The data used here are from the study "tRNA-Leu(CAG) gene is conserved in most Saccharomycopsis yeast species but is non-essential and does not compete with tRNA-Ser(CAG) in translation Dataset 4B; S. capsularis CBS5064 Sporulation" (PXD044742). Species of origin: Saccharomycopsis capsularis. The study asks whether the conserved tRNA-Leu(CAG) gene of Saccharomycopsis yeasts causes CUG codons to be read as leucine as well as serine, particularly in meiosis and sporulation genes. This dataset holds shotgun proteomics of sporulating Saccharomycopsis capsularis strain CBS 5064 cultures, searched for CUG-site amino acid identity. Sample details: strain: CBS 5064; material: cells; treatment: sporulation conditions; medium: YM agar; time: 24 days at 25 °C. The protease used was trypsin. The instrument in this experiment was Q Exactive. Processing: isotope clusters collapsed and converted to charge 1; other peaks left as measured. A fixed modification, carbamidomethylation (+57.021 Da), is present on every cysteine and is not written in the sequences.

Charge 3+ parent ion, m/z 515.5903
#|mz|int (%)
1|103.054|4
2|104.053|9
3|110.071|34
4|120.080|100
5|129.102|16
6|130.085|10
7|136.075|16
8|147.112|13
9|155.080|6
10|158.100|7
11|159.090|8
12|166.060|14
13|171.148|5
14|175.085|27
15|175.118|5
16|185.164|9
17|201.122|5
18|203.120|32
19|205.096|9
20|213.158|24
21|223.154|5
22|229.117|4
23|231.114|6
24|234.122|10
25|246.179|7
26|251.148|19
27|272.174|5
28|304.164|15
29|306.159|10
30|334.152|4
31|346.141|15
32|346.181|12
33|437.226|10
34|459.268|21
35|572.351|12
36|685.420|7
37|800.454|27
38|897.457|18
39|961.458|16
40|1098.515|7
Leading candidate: FWIHPDNLM[Oxidation]EVK (90%)
Formula: C72H105N17O19S
Calculated mass: 1543.7493 Da
Error: -0.2 ppm
Backbone bonds with an ion: 5 of 11
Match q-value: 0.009
Protein match: Vacuolar transporter chaperone (DASC09_056910, A0AAV5QTX1)
Protein positions: 240-251
Neutral mass: 1543.749 Da
Fragment assignments:
y1: 147.112
y2: 246.179
y8: 961.458
y9: 1098.515
b2: 334.152
y1-H2O: 129.102
y1-NH3: 130.085
y8-CH4SO: 897.457
a2: 306.159
WIH internal: 437.226
imm M: 104.053
imm H: 110.071
imm F: 120.080
imm W: 159.090